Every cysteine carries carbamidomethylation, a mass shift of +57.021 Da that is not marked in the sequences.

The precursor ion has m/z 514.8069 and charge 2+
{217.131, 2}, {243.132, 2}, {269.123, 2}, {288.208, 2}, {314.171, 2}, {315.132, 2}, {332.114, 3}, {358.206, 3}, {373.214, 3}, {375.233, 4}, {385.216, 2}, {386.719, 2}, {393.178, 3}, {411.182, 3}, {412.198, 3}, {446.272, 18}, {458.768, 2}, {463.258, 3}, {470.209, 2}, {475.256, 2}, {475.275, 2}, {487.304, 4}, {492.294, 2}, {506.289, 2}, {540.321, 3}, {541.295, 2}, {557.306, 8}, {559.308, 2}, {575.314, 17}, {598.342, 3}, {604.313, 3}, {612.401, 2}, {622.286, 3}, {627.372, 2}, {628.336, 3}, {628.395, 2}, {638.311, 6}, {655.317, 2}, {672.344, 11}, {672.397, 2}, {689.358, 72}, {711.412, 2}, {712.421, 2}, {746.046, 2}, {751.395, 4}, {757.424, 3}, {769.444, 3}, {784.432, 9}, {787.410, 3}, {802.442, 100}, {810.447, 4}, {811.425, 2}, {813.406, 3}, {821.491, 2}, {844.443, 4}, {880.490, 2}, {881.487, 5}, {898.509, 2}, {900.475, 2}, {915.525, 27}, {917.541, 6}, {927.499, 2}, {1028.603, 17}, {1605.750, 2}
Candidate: LLLNEAISR (99%)
Molecular formula: C45H81N13O14
Theoretical neutral mass: 1027.6026 Da
Precursor error: -3.3 ppm
Explained intensity: 66%
Backbone bonds with an ion: 6 of 8
From protein: Microtubule-actin cross-linking factor 1, isoforms 1/2/3/4/5 (MACF1, Q9UPN3)
Residues: 2311-2319
Measured neutral mass: 1027.599 Da
Residues the ladder does not order: I7-R9
Assigned peaks: y3 (375.233) | y4 (446.272) | y5 (575.314) | y6 (689.358) | y7 (802.442) | y8 (915.525) | y3-NH3 (358.206) | y5-H2O (557.306) | y7-H2O (784.432) | precursor (1028.603) | int. EAI (314.171) | int. NEA (315.132)

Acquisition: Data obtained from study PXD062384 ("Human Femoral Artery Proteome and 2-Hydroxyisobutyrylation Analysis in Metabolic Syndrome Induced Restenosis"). The sample was obtained from Homo sapiens. Enzyme used for proteolysis: trypsin. Spectrometer: timsTOF Pro. Charge deconvolution was applied to those fragments whose charge was readable.